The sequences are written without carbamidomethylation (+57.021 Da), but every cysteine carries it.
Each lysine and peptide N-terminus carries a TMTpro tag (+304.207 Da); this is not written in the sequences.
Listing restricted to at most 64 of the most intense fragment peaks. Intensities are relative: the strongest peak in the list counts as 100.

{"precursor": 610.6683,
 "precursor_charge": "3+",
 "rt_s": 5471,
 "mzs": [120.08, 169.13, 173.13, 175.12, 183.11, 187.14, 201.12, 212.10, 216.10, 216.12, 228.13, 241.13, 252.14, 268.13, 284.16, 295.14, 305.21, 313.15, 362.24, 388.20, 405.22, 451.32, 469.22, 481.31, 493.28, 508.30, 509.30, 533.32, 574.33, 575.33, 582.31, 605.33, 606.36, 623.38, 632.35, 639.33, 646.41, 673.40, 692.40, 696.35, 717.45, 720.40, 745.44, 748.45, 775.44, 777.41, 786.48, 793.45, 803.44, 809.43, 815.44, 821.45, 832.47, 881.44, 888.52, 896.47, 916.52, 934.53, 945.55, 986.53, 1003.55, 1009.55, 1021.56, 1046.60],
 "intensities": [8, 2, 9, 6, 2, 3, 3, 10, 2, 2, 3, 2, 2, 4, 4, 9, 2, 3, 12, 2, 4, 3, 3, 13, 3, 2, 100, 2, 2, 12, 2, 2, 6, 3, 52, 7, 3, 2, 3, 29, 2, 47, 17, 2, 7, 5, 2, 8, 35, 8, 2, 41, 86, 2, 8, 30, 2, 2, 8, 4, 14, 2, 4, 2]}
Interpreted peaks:
509.30 → b2
832.47 → y8-CH4SO
632.35 → y6-CH4SO
720.40 → b4
821.45 → b5
803.44 → b5-H2O
896.47 → y8
696.35 → y6
745.44 → y7-CH4SO
1003.55 → b7-H2O
481.31 → a2
362.24 → b1
575.33 → y5-CH4SO
212.10 → PN internal
295.14 → PNT-H2O internal
173.13 → IS-CO internal
120.08 → immonium F
793.45 → a5
809.43 → y7
945.55 → y9-CH4SO
639.33 → y5
606.36 → b3
175.12 → y1
1021.56 → b7
405.22 → y7++
313.15 → PNT internal
469.22 → y3
201.12 → IS internal
692.40 → a4
228.13 → IGG internal
1009.55 → y9
305.21 → cleaved tag
916.52 → b6-H2O
1046.60 → y10-CH4SO
934.53 → b6
183.11 → IS-H2O internal
216.10 → NT internal
582.31 → y4
ID: GFPNTISIGGLFM[Oxidation]R, high, 99%
PTMs: oxidation on M13 | Monoisotopic mass: 1828.9830 Da | Intensity explained: 89% | Cleavages seen: 12 of 13 | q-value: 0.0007 | From protein: Glutamate receptor 3 (Gria3, P19492) | Taxon: Rattus norvegicus | Measured neutral mass: 1828.983 Da | Peptide ends: one end was not made by the enzyme | Order not fixed by the main ion series: F12-M13

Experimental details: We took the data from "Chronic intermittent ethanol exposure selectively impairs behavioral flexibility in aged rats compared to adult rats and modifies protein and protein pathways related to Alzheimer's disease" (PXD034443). The sample under study is from Rattus norvegicus. Recorded for this sample: material: hippocampus; time: young adult (8 weeks old at start); tmt mix: ethanol gavage and water gavage rats; fraction: 20. Protease: trypsin. Instrument used: Q Exactive HF.